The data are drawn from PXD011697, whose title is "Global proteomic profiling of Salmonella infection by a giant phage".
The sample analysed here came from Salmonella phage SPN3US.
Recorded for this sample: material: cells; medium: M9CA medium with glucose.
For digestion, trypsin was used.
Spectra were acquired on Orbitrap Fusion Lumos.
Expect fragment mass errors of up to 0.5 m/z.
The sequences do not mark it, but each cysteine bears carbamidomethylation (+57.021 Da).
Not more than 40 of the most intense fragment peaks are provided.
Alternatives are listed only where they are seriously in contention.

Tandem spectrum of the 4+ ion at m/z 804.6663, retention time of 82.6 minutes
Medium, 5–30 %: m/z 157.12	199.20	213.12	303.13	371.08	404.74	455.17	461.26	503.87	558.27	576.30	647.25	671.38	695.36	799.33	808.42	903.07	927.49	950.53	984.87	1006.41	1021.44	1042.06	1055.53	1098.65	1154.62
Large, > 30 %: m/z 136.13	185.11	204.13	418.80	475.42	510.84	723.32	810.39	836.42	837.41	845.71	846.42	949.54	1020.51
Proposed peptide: GSERPPVLLALDYNPTGDKDAPVYACLVGK
How sure: secure, 99%
Mods: only the fixed ones
Formula: C143H227N37O45S
Calculated monoisotopic mass: 3214.6332 Da
Precursor mass error: +0.9 ppm
Explained intensity: 72%
Backbone bonds with an ion: 15 of 29
Fragment annotation: {"836.42": "b8", "475.42": "b9^2+", "723.32": "b7", "510.84": "b10^2+", "418.80": "b8^2+", "845.71": "y16^2+", "136.13": "imm. Y", "837.41": "b8 iso1", "1020.51": "b10", "949.54": "b9", "810.39": "y7", "204.13": "y2", "1042.06": "y19^2+", "1006.41": "y9", "903.07": "y17^2+", "1098.65": "y20^2+", "576.30": "y5", "303.13": "y3", "647.25": "y6", "455.17": "y8^2+", "695.36": "a7 or y19^3+", "808.42": "a8", "984.87": "y18^2+", "950.53": "b9 iso1", "503.87": "y9^2+", "1021.44": "b10 iso1"}